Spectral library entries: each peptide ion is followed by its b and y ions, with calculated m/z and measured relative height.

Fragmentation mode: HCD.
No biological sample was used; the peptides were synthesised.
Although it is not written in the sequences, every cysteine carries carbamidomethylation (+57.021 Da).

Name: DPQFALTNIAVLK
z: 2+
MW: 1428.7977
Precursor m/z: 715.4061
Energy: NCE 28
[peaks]
1) 147.113	26 y1
2) 213.087	13 b2
3) 260.197	28 y2
4) 341.146	48 b3
5) 359.265	13 y3
6) 430.302	10 y4
7) 488.214	37 b4
8) 543.386	7 y5
9) 559.251	33 b5
10) 609.366	6 y11^2
11) 657.429	16 y6
12) 657.893	33 y12^2
13) 672.335	20 b6
14) 758.477	48 y7
15) 773.383	6 b7
16) 871.561	57 y8
17) 942.598	100 y9
18) 1000.510	6 b9
19) 1089.667	74 y10
20) 1217.725	13 y11

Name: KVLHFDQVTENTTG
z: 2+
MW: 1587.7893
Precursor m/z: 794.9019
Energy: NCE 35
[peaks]
1) 177.087	85 y2
2) 228.171	12 b2
3) 278.135	17 y3
4) 341.255	39 b3
5) 434.737	46 b7^2
6) 478.314	76 b4
7) 484.272	29 b8^2
8) 534.795	32 b9^2
9) 599.317	22 b10^2
10) 625.382	46 b5
11) 656.338	32 b11^2
12) 706.862	15 b12^2
13) 740.409	88 b6
14) 868.468	63 b7
15) 967.536	100 b8
16) 1068.584	46 b9
17) 1197.626	41 b10
18) 1311.669	27 b11

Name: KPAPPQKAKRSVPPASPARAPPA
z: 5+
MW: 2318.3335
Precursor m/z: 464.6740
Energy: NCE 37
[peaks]
1) 187.108	95 y2
2) 226.155	40 b2
3) 284.160	47 y3
4) 297.192	33 b3
5) 340.198	40 y7^2
6) 394.245	23 b4
7) 397.244	15 b11^3
8) 430.266	23 b12^3
9) 462.617	60 b13^3
10) 491.298	10 b5
11) 494.968	20 b14^3
12) 511.299	25 y5
13) 518.647	35 b15^3
14) 524.970	8 y16^3
15) 547.658	10 b16^3
16) 551.846	5 b10^2
17) 582.336	55 y6
18) 595.362	10 b11^2
19) 603.688	8 b18^3
20) 610.355	10 y18^3
21) 619.356	12 b6
22) 644.896	28 b12^2
23) 679.389	100 y7
24) 693.422	8 b13^2
25) 747.451	5 b7
26) 766.421	15 y8
27) 777.467	12 b15^2
28) 786.952	8 y16^2
29) 820.983	5 b16^2

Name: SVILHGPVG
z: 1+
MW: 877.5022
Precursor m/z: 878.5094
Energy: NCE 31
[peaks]
1) 187.108	9 b2
2) 272.160	13 y3
3) 300.192	52 b3
4) 329.182	36 y4
5) 413.276	19 b4
6) 466.241	100 y5
7) 550.335	62 b5
8) 579.325	26 y6
9) 607.356	53 b6
10) 692.409	11 y7
11) 803.477	20 b8

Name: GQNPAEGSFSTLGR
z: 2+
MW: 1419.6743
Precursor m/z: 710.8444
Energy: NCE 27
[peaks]
1) 175.119	4 y1
2) 186.087	72 b2
3) 232.140	15 y2
4) 300.130	36 b3
5) 345.224	6 y3
6) 397.183	4 b4
7) 446.272	10 y4
8) 468.220	5 b5
9) 512.757	2 y10^2
10) 533.304	15 y5
11) 561.283	100 y11^2
12) 597.263	13 b6
13) 618.304	50 y12^2
14) 654.284	3 b7
15) 680.373	16 y6
16) 741.316	2 b8
17) 767.405	14 y7
18) 824.426	74 y8
19) 888.385	1 b9
20) 953.469	35 y9
21) 1024.506	17 y10
22) 1121.559	91 y11
23) 1235.601	18 y12
24) 1246.570	2 b13

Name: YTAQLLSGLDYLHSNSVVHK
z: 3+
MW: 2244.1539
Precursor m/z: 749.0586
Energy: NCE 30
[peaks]
1) 147.113	7 y1
2) 265.118	43 b2
3) 284.172	32 y2
4) 285.174	1 y5^2
5) 336.155	5 b3
6) 383.240	11 y3
7) 454.241	8 y8^2
8) 464.214	19 b4
9) 482.309	2 y4
10) 569.341	4 y5
11) 577.298	14 b5
12) 592.315	12 y10^2
13) 649.828	7 y11^2
14) 683.383	6 y6
15) 690.382	2 b6
16) 706.370	6 y12^2
17) 734.881	37 y13^2
18) 770.416	29 y7
19) 778.397	95 y14^2
20) 834.939	100 y15^2
21) 891.481	69 y16^2
22) 907.474	33 y8
23) 955.510	15 y17^2
24) 991.029	49 y18^2
25) 1020.559	10 y9
26) 1041.553	11 y19^2
27) 1183.622	9 y10
28) 1298.649	9 y11
29) 1468.754	4 y13
30) 1555.786	5 y14

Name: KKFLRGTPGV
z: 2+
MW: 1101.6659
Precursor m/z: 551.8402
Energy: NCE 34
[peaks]
1) 118.086	3 y1
2) 257.197	12 b2
3) 272.160	49 y3
4) 373.208	1 y4
5) 404.266	3 b3
6) 416.264	4 b7^2
7) 464.790	5 b8^2
8) 487.793	19 y9^2
9) 493.301	9 b9^2
10) 586.331	6 y6
11) 673.451	3 b5
12) 699.415	17 y7
13) 730.472	1 b6
14) 831.520	16 b7
15) 846.483	100 y8
16) 974.578	45 y9
17) 985.594	4 b9

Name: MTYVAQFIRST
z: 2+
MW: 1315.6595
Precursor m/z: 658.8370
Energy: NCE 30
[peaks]
1) 104.052	9 imm M
2) 207.098	2 y2
3) 233.095	26 b2
4) 363.199	21 y3
5) 396.159	26 b3
6) 476.283	16 y4
7) 495.227	7 b4
8) 542.793	1 y9^2
9) 566.264	2 b5
10) 623.351	28 y5
11) 751.410	38 y6
12) 822.447	100 y7
13) 841.391	1 b7
14) 921.515	39 y8
15) 1084.579	28 y9
16) 1110.576	1 b9
17) 1185.626	9 y10

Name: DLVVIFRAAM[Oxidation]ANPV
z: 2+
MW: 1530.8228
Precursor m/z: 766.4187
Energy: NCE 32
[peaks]
1) 215.139	100 y2
2) 229.118	33 b2
3) 328.187	29 b3
4) 329.182	5 y3
5) 427.255	11 b4
6) 540.339	2 b5
7) 843.509	3 b7
8) 845.430	2 y8
9) 914.546	2 b8
10) 985.583	5 b9
11) 992.498	5 y9
12) 1105.582	6 y10
13) 1132.618	5 b10
14) 1203.655	5 b11
15) 1204.651	7 y11
16) 1317.698	28 b12

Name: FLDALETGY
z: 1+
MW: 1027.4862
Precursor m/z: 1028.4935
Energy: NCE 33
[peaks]
1) 182.081	11 y1
2) 239.103	12 y2
3) 261.160	30 b2
4) 340.150	18 y3
5) 376.187	100 b3
6) 447.224	87 b4
7) 469.193	4 y4
8) 560.308	17 b5
9) 582.277	2 y5
10) 689.350	8 b6
11) 790.398	4 b7
12) 847.420	2 b8

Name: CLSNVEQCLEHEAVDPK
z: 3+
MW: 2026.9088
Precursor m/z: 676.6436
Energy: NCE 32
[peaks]
1) 147.113	10 y1
2) 244.166	100 y2
3) 274.122	15 b2
4) 359.193	3 y3
5) 361.154	8 b3
6) 475.197	2 b4
7) 574.265	3 b5
8) 658.341	2 y6
9) 727.833	4 y12^2
10) 777.367	3 y13^2
11) 795.400	3 y7
12) 834.388	1 y14^2
13) 877.904	5 y15^2
14) 924.442	2 y8
15) 1037.526	2 y9
16) 1197.557	2 y10

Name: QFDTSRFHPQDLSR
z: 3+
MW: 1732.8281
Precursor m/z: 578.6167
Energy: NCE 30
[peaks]
1) 175.119	11 y1
2) 262.151	1 y2
3) 276.134	5 b2
4) 358.190	100 y6^2
5) 375.235	25 y3
6) 426.720	1 y7^2
7) 490.262	22 y4
8) 510.238	3 b8^2
9) 558.765	1 b9^2
10) 578.305	14 y9^2
11) 618.321	22 y5
12) 621.821	9 y10^2
13) 672.344	30 y11^2
14) 680.307	1 b11^2
15) 715.373	60 y6
16) 729.858	74 y12^2
17) 735.342	1 b6
18) 803.392	26 y13^2
19) 852.432	3 y7
20) 882.410	4 b7
21) 1019.469	15 b8